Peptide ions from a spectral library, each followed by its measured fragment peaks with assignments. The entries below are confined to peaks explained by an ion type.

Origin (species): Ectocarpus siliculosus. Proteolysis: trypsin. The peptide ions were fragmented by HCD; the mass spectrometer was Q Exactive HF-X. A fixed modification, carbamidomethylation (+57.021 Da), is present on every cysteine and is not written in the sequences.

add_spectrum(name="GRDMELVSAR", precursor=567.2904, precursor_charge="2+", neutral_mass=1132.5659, mz=[84.045, 86.097, 112.088, 157.109, 158.093, 175.120, 197.104, 214.130, 229.130, 246.157, 312.130, 316.163, 329.158, 333.188, 432.258, 530.266, 545.346, 558.290, 589.239, 674.389, 702.321, 801.384, 805.426, 888.428, 920.453, 959.452], intensity=[877, 2948, 1582, 816, 1738, 10000, 2273, 1107, 749, 841, 1462, 988, 1360, 1143, 2315, 842, 2070, 1876, 1288, 1421, 722, 1230, 1726, 848, 1929, 933], annotation=["immonium E-H2O", "immonium L/I", "immonium R-NH3", "y1-H2O+", "y1-NH3+", "y1+", "b2-NH3+", "b2+", "y2-NH3+", "y2+", "b3-NH3+", "y3-NH3+", "b3+", "y3+", "y4+", "y9-NH3++", "y5+", "precursor-H2O++", "b5+", "y6+", "b6+", "b7+", "y7+", "b8+", "y8+", "b9+"])
Confidence: 0.99

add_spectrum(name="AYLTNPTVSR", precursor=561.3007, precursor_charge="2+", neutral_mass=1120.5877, mz=[86.097, 136.076, 175.119, 187.144, 197.129, 207.113, 215.139, 216.098, 235.108, 262.151, 280.162, 348.192, 435.244, 449.239, 462.264, 559.320, 673.364, 774.412, 887.496], intensity=[10000, 4717, 1611, 812, 585, 8755, 1609, 537, 7817, 719, 912, 977, 543, 638, 632, 8550, 4001, 6514, 3582], annotation=["immonium L/I", "immonium Y", "y1+", "internal LT-CO", "internal LT-H2O", "a2+", "internal LT", "internal TN", "b2+", "y2+", "y5++", "b3+", "y8-H2O++", "b4+", "y4+", "y5+", "y6+", "y7+", "y8+"])
Confidence: 0.99

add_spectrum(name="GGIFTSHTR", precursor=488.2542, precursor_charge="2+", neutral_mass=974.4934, mz=[74.061, 86.097, 87.056, 110.072, 112.088, 115.051, 120.081, 143.118, 171.113, 175.119, 200.140, 221.129, 228.135, 233.165, 249.124, 250.633, 261.159, 276.167, 301.156, 365.685, 374.691, 413.227, 422.229, 431.233, 459.742, 479.251, 500.258, 583.294, 584.283, 601.306, 730.364, 731.354, 748.375], intensity=[381, 10000, 233, 565, 213, 261, 2883, 585, 294, 1490, 703, 609, 2776, 369, 493, 341, 270, 715, 712, 682, 2522, 785, 261, 447, 326, 435, 2908, 271, 246, 4734, 490, 328, 4321], annotation=["immonium T", "immonium L/I", "a2+", "immonium H", "immonium R-NH3", "b2+", "immonium F", "internal GI-CO", "internal GI", "y1+", "a3+", "internal FT-CO", "b3+", "internal IF-CO", "internal FT", "y4++", "internal IF", "y2+", "y5++", "y6-H2O++", "y6++", "y3+", "y7-H2O++", "y7++", "y8++", "precursor-H2O++", "y4+", "y5-H2O+", "y5-NH3+", "y5+", "y6-H2O+", "y6-NH3+", "y6+"])
Confidence: 0.99

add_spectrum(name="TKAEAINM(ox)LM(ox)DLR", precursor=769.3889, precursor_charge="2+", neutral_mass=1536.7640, mz=[175.119, 212.140, 230.150, 283.178, 288.203, 301.186, 403.233, 430.230, 501.267, 510.256, 614.350, 625.784, 728.384, 737.389, 860.431, 924.431, 1037.507, 1044.554, 1108.539, 1173.596, 1237.576, 1244.632, 1250.554, 1308.632], intensity=[4398, 1473, 7737, 1997, 10000, 3543, 1099, 1910, 2486, 2177, 2083, 1768, 1494, 8997, 3627, 4288, 1888, 3107, 1986, 2411, 1739, 6176, 1326, 5080], annotation=["y1+", "b2-H2O+", "b2+", "b3-H2O+", "y2+", "b3+", "y3+", "b4+", "b5+", "y8-H2O++", "b6+", "b11++", "b7+", "precursor-CH4SO++", "y7-CH4SO+", "y7+", "y8+", "y9-CH4SO+", "y9+", "y10-CH4SO+", "y10+", "y11-CH4SO+", "b11+", "y11+"])
Confidence: 0.99

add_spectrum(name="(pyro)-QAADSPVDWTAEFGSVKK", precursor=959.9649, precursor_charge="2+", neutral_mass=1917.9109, mz=[147.113, 169.134, 185.092, 197.129, 203.067, 226.119, 254.114, 256.093, 274.101, 275.207, 312.155, 369.141, 399.187, 438.160, 456.172, 518.329, 535.215, 652.296, 665.400, 723.371, 732.378, 749.313, 775.895, 776.397, 794.442, 865.479, 950.968, 966.527, 1152.606, 1267.633, 1366.709, 1463.750], intensity=[2148, 5055, 1207, 1500, 1669, 1671, 2068, 1793, 2598, 2283, 10000, 2427, 2356, 4499, 9790, 2919, 2603, 2259, 3488, 1311, 7589, 1337, 3188, 4042, 2402, 5078, 2254, 7621, 7699, 9689, 2541, 7264], annotation=["y1+", "internal PV-CO", "internal SP", "internal PV", "internal DS", "a3+", "b3+", "internal ADS-H2O", "internal ADS", "y2+", "internal PVD", "b4+", "internal DSPV", "b5-H2O+", "b5+", "y5+", "b6-H2O+", "b7+", "y6+", "y13-H2O++", "y13++", "b8-H2O+", "y14++", "y14++ M+1", "y7+", "y8+", "precursor-H2O++", "y9+", "y10+", "y11+", "y12+", "y13+"])
Confidence: 0.99